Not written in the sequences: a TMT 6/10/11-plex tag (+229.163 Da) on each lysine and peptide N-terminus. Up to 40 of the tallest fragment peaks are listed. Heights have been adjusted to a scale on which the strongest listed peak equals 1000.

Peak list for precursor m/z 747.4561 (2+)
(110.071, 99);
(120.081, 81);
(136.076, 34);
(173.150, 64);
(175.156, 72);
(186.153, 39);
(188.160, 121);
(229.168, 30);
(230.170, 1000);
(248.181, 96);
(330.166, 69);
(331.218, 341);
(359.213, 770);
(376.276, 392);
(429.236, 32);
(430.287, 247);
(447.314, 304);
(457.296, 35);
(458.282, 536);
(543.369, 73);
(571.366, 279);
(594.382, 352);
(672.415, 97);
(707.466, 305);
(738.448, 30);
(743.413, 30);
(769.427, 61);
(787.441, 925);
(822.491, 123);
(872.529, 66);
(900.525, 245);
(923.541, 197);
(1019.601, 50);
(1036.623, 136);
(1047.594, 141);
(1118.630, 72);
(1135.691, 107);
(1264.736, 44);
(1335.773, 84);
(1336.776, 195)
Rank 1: EVLTDIFAK
Confidence: 99%
Modified residues: only the fixed ones | Mass error: +4.7 ppm | Matched intensity: 88% | Bonds covered: 8 of 8 | From protein: Mediator of RNA polymerase II transcription subunit 24 (MED24, O75448) | Measured neutral mass: 1492.898 Da
Fragment matches:
376.276: y1
447.314: y2
594.382: y3
707.466: y4
822.491: y5
923.541: y6
1036.623: y7
1135.691: y8
359.213: b1
458.282: b2
571.366: b3
672.415: b4
787.441: b5
900.525: b6
1047.594: b7
1118.630: b8
1019.601: y7-NH3
769.427: b5-H2O
331.218: a1
430.287: a2
543.369: a3
872.529: a6
738.448: parent-H2O 2+
330.166: internal LTD
429.236: internal VLTD
120.081: imm(F)
230.170: tag ion

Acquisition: organism=Homo sapiens. Sample conditions: strain: HUDEP2; material: cells; mixed conditions: wild type and HBB knockout. Protease for the digest: trypsin. Instrument = LTQ Orbitrap; fragmentation = HCD.